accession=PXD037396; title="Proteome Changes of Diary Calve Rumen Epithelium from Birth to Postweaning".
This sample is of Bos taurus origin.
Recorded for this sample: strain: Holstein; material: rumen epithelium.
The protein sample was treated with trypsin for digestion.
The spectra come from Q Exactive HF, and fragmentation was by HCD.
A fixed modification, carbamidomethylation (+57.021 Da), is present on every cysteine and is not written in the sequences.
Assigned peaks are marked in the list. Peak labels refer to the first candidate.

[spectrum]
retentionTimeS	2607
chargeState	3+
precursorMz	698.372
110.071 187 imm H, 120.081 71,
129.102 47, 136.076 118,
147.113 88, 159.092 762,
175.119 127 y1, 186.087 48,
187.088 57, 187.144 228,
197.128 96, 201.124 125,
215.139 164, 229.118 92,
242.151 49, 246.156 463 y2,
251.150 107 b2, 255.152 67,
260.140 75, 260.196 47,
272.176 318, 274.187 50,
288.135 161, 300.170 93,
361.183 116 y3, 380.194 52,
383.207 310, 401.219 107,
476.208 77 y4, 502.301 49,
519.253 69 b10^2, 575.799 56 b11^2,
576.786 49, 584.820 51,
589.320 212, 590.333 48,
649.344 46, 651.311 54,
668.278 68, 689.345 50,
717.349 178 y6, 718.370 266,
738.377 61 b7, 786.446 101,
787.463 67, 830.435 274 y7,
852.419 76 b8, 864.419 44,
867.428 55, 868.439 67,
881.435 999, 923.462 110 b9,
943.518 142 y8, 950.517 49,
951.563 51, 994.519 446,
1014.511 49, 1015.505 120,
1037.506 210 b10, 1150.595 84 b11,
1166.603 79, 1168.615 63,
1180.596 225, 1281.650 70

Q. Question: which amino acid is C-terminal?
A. Arginine (R)

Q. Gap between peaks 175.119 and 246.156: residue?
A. Peak-to-peak difference 71.037; matches alanine (A), residue mass 71.037.

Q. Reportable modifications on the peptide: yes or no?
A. Yes. The peptide carries the following: deamidation on N17.

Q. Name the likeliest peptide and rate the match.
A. {"IHTATVDNANLLLQIDN[+0.9840]AR": "confident"}

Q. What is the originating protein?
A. Keratin, type I cytoskeletal 17 (KRT17, A1L595), residues 153 to 171; the same sequence is also encoded elsewhere (other genes: 1).